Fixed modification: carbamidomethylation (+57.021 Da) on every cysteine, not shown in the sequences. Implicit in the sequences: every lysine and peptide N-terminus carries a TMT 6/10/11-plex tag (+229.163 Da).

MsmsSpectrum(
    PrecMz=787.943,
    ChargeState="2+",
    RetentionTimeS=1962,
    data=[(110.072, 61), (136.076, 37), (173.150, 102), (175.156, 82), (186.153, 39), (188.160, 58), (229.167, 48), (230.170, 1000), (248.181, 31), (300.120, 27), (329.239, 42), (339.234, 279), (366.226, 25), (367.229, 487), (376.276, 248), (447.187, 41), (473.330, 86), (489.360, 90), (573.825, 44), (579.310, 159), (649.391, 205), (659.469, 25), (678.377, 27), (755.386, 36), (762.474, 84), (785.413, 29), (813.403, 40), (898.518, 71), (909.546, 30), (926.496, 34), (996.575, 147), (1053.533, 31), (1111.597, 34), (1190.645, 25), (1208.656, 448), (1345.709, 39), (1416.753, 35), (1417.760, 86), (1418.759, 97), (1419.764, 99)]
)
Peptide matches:
1. HPN(+0.98)SFICLK (99%)
Elemental formula: C66[13C]8H117N15[15N]2O18S
Calculated monoisotopic mass: 1573.8692 Da
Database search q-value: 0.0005
Measured neutral mass: 1573.871 Da
Annotated peaks:
- imm. H, 110.072
- intact tag, 230.170
- internal-PN(+0.98)S, 300.120
- a1, 339.234
- b1, 367.229
- y1, 376.276
- internal-PN(+0.98)SF, 447.187
- y2, 489.360
- b3, 579.310
- y3, 649.391
- y4, 762.474
- a5, 785.413
- b5, 813.403
- y5, 909.546
- b6, 926.496
- y6, 996.575
- y7, 1111.597
- y8-H2O, 1190.645
- y8, 1208.656

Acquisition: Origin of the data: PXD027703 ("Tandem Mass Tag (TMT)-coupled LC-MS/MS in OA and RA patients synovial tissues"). The sample was taken from Homo sapiens. The digesting enzyme was trypsin. Instrument = Q Exactive; fragmentation = HCD.